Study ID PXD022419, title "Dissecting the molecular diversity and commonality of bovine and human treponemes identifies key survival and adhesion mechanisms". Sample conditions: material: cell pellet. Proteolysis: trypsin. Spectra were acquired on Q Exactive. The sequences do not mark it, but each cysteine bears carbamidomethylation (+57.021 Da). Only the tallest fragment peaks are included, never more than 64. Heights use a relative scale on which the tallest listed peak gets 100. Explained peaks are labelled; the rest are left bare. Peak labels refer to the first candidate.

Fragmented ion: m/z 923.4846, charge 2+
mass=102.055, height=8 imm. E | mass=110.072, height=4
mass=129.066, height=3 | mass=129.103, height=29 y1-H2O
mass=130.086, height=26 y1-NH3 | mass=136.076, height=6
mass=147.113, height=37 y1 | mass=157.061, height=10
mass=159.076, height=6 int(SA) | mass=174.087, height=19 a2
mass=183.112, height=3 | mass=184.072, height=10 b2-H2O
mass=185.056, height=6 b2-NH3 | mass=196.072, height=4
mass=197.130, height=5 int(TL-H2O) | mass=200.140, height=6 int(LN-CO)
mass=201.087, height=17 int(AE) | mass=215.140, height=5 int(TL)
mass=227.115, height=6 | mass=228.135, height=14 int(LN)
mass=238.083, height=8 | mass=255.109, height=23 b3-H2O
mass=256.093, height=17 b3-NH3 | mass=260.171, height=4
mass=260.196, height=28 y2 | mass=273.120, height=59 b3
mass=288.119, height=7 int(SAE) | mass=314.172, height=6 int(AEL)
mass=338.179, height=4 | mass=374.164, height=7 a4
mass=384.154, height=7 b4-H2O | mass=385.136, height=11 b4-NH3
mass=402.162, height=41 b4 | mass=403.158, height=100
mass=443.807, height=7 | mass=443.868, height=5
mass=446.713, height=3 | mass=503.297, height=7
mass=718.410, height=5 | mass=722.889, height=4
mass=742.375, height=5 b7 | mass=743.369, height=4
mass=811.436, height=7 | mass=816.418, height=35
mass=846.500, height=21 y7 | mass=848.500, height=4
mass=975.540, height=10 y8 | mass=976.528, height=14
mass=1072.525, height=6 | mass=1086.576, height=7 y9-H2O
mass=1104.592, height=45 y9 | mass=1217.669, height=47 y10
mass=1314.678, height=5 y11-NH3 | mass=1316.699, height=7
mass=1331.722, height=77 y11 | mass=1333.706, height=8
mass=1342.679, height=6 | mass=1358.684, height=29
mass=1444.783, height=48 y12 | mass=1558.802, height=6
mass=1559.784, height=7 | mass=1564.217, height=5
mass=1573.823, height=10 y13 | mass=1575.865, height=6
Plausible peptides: {"NSAELNIEESRETLLK": 0.99}
Modified residues: none | Matched intensity: 67% | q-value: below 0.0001 | Protein match: OmpA-like domain-containing protein (HMPREF9195_01566, A0AA87NPI7) | Protein positions: 128-143 | Order not fixed by the main ion series: N1-A3, S10-L14